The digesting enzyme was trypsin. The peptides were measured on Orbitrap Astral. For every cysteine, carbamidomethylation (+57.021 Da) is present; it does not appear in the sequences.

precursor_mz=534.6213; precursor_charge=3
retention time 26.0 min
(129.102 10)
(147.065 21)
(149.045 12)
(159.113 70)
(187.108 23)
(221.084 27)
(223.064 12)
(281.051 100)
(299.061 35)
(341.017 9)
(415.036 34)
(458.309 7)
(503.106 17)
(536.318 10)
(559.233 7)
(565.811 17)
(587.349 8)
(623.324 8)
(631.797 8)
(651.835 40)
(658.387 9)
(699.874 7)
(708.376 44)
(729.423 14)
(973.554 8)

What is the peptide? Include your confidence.
* SVLGDSADKAAELIGR, probability 0.99

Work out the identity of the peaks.
159.11  a2
187.11  b2
458.31  y4
565.81  y11^2+
587.35  y5
623.32  y12^2+
651.84  y13^2+
658.39  y6
708.38  y14^2+
729.42  y7

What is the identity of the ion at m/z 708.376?
You are looking at y14^2+ at m/z 708.376, which corresponds to the last 14 residues (LGDSADKAAELIGR), charge 2+.

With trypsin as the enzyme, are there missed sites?
The sequence shows 1: after K9.